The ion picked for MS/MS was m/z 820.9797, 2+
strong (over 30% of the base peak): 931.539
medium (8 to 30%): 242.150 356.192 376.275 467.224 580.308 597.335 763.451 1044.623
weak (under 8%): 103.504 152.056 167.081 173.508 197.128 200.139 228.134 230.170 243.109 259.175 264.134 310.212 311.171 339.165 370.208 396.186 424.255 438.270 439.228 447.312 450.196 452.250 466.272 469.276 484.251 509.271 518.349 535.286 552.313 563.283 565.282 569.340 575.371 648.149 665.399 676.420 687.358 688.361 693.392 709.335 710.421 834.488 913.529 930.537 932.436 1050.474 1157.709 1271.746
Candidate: GALQNIIPASTGAAK[+229.1629]
Posterior probability: 99%
PTMs: a TMT 6/10/11-plex tag on K15; Formula: C69[13C]4H126N19[15N]O22; Share of listed intensity explained: 78%; Bond coverage: 12 of 14; Precursor neutral mass: 1639.945 Da
Fragment matches:
int NI-CO: 200.139
int NI: 228.134
cleaved tag: 230.170
b3: 242.150
int QN: 243.109
int LQN: 356.192
b4: 370.208
y1: 376.275
int NIIP: 438.270
y2: 447.312
y8++: 466.272
b5-NH3: 467.224
int LQNI: 469.276
b5: 484.251
y3: 518.349
a6: 569.340
y4: 575.371
b6-NH3: 580.308
b6: 597.335
y5: 676.420
b7-NH3: 693.392
b7: 710.421
y6: 763.451
y7: 834.488
y8-H2O: 913.529
y8: 931.539
y9: 1044.623
y10: 1157.709
y11: 1271.746

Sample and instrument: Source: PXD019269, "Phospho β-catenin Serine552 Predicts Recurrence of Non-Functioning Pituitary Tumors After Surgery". Sample origin: Homo sapiens. Recorded for this sample: material: pituitary tumour tissue; clinical group: non-functioning pituitary tumour; extract: TiO2 phosphopeptide enrichment; tmt channels: non-invasive/non-recurrent (126), invasive (127, 129), recurrent (130); fraction: bRPLC fraction 5. Digestion enzyme: trypsin. Fragmentation was carried out by HCD, with LTQ Orbitrap as the instrument.